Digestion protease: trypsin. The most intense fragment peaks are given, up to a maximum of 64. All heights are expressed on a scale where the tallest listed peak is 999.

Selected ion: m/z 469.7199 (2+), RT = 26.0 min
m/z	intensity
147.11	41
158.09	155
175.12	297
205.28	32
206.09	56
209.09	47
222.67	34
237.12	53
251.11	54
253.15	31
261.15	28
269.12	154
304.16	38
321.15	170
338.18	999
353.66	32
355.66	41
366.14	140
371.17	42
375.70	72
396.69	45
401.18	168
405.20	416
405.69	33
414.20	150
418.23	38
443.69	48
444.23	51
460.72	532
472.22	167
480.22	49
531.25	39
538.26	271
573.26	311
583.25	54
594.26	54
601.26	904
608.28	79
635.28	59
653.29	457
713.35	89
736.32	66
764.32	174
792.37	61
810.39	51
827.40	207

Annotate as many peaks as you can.
175.12 -> y1 +R, 338.18 -> y2 +Y, 538.26 -> y4 +AE, 653.29 -> y5 +D, 405.20 -> y6^2+ +R, 401.18 -> b3 +ERD, 472.22 -> b4 +A, 601.26 -> b5 +E, 764.32 -> b6 +Y, 158.09 -> y1-NH3, 321.15 -> y2-NH3, 635.28 -> y5-H2O, 792.37 -> y6-NH3, 396.69 -> y6-NH3^2+, 269.12 -> b2-NH3, 583.25 -> b5-H2O, 573.26 -> a5, 460.72 -> precursor-H2O^2+

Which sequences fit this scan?
ERDAEYR (prob. 99%)

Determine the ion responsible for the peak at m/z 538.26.
The signal at m/z 538.26 is annotated y4: the last 4 residues (AEYR), charge 1+.

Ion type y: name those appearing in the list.
y1, y2, y4, y5 and y6.

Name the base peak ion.
m/z 338.18 is assigned as y2, that is, the last 2 residues (YR), charge 1+.

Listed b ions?
b3, b4, b5 and b6.